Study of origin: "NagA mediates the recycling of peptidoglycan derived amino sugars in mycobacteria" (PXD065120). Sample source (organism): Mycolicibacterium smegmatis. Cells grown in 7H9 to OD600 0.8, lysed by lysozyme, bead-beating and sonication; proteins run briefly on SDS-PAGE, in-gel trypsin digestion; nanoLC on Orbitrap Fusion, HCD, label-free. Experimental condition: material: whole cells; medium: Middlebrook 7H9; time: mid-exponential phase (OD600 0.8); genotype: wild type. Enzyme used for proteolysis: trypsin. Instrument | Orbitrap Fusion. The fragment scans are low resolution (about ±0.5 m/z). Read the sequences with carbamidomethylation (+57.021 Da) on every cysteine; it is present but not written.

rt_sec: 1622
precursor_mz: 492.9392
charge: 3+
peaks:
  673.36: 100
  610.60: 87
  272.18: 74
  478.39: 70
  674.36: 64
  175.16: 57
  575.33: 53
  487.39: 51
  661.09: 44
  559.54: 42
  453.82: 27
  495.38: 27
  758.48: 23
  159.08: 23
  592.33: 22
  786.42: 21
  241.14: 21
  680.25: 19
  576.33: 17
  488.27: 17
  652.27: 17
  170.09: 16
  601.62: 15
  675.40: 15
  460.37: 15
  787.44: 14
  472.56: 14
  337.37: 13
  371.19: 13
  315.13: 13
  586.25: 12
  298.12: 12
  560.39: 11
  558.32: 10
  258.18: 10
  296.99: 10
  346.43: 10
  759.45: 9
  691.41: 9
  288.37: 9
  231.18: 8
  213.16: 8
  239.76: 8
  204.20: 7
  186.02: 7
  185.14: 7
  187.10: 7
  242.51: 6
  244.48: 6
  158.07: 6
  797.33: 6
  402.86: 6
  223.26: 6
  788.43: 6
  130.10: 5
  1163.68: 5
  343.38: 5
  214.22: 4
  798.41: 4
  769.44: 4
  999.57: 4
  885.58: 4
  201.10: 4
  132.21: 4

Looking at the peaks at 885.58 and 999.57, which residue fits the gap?
The interval measures 113.99 and matches asparagine (N), residue mass 114.04.

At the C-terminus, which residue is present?
It is arginine (R).

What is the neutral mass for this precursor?
Result 1475.796 Da; calc: (m/z − 1.00728) × 3.

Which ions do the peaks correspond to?
175.16 [y1 +R]; 478.39 [y3 +FR]; 239.76 [y3++]; 592.33 [y4 +N]; 296.99 [y4++]; 691.41 [y5 +V]; 346.43 [y5++]; 402.86 [y6++ +I]; 495.38 [y8++ +AN]; 610.60 [y10++ +TE]; 258.18 [b2 +TR]; 673.36 [b6]; 337.37 [b6++]; 786.42 [b7 +I]; 885.58 [b8 +V]; 999.57 [b9 +N]; 652.27 [b11++ +FR]; 158.07 [y1-NH3]; 575.33 [y4-NH3]; 241.14 [b2-NH3]; 769.44 [b7-NH3]; 576.33 [y4-NH3 M+1]

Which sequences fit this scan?
TRTEANIVNFRR (confidence 0.99)